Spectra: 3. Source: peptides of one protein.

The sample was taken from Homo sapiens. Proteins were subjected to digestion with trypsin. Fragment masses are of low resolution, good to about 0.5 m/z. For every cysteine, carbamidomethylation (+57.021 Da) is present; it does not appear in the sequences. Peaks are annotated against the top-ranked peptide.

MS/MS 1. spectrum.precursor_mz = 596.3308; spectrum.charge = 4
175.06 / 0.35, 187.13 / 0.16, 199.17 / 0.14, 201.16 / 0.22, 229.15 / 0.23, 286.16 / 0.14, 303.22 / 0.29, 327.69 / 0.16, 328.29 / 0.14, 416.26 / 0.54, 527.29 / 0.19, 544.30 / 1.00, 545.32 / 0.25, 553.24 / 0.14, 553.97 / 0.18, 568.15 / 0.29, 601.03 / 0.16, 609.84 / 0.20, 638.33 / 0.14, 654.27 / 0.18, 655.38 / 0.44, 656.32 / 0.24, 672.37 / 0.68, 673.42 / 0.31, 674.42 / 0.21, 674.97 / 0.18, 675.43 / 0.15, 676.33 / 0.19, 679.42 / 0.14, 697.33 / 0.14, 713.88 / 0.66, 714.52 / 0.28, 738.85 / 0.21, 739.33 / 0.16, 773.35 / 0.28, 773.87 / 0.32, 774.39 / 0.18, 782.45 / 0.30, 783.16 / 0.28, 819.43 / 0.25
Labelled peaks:
mz,ion
544.30,y4
672.37,y5
416.26,y3
655.38,y5-NH3
175.06,y1
673.42,y5 13C
782.45,b14++
303.22,y2
819.43,y6
545.32,y4 13C
656.32,y5-NH3 13C
229.15,b2
201.16,a2
738.85,b13++
609.84,b11++
527.29,y4-NH3
601.03,b11-H2O++
679.42,b6-H2O
553.24,b10++
286.16,y2-NH3
697.33,b6
Possible sequences:
- EVLKKVPDPVLEESFQQLQR, 99%

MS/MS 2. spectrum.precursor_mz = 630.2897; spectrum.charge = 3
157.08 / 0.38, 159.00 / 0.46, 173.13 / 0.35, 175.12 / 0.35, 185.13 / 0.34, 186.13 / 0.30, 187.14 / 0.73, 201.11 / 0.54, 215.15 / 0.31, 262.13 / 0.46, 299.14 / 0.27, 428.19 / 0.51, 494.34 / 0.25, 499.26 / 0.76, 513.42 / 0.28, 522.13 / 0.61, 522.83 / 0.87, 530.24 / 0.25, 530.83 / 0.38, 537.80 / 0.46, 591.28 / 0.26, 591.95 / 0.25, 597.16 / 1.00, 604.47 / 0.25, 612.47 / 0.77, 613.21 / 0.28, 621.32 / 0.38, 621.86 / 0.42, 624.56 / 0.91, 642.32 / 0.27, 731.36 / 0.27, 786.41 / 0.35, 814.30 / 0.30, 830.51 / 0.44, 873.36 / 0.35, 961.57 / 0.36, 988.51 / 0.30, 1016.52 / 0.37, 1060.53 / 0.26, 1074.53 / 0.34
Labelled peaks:
mz,ion
624.56,p-H2O+++
499.26,b4
201.11,a2
262.13,y2
830.51,b7
157.08,y1-H2O
1016.52,b9
873.36,y8
786.41,y7
175.12,y1
814.30,b15++
988.51,y9
613.21,b5-NH3
731.36,b6
530.24,y10++
591.95,y16+++
Possible sequences:
- DLRNMTVADSGTNHDSR, 99%

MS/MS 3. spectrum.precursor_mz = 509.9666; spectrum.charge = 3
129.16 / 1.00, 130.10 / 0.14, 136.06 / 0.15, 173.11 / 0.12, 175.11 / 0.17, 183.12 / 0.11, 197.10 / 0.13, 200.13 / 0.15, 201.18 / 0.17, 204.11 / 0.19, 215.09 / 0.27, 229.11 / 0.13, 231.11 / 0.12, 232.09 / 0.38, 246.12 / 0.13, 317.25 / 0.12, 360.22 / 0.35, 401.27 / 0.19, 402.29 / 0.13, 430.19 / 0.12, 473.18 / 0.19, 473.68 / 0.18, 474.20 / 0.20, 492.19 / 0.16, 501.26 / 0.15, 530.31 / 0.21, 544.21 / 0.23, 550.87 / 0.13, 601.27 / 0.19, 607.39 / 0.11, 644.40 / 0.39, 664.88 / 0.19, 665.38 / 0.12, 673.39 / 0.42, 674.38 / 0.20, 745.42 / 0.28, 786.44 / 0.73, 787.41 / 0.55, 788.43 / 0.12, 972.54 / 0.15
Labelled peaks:
mz,ion
644.40,y5
745.42,y6
215.09,b4++
530.31,y4
664.88,y11++
401.27,y3
175.11,y1
201.18,y3++
972.54,y8
200.13,b2
550.87,y9++
430.19,y7++
607.39,y10++
183.12,b2-NH3
Possible sequences:
- AKDLKNITNELLR, 99%

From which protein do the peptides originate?
Periplakin (PPL, O60437).